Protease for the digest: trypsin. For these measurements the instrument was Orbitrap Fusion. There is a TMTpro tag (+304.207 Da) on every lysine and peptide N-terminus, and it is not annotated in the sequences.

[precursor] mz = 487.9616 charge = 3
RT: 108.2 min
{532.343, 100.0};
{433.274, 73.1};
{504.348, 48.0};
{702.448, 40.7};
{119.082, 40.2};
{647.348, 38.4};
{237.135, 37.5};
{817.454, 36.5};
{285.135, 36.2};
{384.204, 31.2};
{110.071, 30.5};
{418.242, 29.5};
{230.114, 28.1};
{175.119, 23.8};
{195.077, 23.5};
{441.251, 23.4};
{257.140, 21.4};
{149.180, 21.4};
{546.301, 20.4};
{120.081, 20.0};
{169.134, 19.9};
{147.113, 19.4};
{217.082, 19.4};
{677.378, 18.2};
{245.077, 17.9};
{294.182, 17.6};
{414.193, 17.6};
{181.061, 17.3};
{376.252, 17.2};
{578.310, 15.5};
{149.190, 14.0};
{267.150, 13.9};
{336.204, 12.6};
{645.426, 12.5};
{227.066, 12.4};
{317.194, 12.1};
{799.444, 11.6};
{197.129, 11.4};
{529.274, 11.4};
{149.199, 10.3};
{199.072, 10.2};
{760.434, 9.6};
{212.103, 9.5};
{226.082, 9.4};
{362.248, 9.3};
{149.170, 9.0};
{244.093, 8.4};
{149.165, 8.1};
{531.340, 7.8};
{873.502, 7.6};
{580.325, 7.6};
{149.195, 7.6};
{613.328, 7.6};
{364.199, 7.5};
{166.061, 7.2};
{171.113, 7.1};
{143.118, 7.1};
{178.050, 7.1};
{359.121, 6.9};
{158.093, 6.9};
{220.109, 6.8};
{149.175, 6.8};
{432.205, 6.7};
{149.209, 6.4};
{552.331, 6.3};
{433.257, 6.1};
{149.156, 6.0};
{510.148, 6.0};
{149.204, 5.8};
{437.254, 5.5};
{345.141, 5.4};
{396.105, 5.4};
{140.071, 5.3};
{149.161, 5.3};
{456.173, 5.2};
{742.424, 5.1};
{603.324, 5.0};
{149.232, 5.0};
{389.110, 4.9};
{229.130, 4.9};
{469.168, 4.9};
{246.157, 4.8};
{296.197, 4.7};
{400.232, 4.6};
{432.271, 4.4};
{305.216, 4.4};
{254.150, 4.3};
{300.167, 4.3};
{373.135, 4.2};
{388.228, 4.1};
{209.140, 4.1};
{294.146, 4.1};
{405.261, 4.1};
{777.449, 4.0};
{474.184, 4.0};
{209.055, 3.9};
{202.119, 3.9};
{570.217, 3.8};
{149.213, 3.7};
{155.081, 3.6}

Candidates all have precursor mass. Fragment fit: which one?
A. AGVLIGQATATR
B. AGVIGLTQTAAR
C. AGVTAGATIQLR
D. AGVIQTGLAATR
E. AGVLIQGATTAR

AGVIGLTQTAAR (B).

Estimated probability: 99%
Fragment ions: 158.093: y1-NH3, 175.119: y1, 229.130: y2-NH3, 246.157: y2, 300.167: y3-NH3, 305.216: intact tag, 317.194: y3, 376.252: b1, 400.232: y4-H2O, 418.242: y4, 433.274: b2, 504.348: a3, 529.274: y5-NH3, 532.343: b3, 546.301: y5, 645.426: b4, 647.348: y6, 702.448: b5, 742.424: y7-H2O, 760.434: y7, 799.444: y8-H2O, 817.454: y8